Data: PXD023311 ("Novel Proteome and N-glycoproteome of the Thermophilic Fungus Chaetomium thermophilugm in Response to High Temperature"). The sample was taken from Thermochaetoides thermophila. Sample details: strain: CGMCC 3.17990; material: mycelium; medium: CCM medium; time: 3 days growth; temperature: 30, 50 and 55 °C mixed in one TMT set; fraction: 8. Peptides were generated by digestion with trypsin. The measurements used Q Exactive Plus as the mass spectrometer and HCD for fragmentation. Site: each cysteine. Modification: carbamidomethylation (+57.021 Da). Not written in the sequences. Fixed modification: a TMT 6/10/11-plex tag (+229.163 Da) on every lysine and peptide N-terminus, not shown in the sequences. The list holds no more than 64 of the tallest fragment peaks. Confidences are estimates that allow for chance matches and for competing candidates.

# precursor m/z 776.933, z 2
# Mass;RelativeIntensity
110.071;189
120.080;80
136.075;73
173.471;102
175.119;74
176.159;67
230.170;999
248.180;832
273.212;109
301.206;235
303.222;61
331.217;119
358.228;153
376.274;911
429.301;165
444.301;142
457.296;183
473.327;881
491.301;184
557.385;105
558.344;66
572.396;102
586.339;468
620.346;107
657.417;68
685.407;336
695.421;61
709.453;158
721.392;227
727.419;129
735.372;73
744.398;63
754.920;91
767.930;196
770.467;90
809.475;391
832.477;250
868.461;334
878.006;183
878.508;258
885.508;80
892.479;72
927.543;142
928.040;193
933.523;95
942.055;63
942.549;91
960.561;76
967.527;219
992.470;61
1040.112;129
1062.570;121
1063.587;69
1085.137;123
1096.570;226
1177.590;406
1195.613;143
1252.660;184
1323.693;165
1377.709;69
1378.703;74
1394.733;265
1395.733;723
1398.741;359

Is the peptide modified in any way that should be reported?
Negative.

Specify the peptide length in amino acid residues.
A total of 10 residues.

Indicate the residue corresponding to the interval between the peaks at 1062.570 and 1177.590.
The residue matching the gap of 115.020 is aspartate (D), residue mass 115.027.

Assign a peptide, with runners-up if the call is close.
AGVEVFTEDK
How sure: high

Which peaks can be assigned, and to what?
mz,ion
230.17,intact tag
376.27,y1
586.34,b4
1177.59,b9
685.41,b5
868.46,y5
832.48,b6
301.21,b1
721.39,y4
1096.57,y7
967.53,y6
767.93,precursor-H2O++
1252.66,y9
491.30,y2
457.30,b3
429.30,a3
358.23,b2
1062.57,b8
273.21,a1
620.35,y3
933.52,b7
120.08,imm. F
558.34,a4

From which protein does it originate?
D-isomer specific 2-hydroxyacid dehydrogenase NAD-binding domain-containing protein (CTHT_0064520, G0SEP8, Chaetomium thermophilum), residues 185 to 194.

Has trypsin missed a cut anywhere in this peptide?
There are none.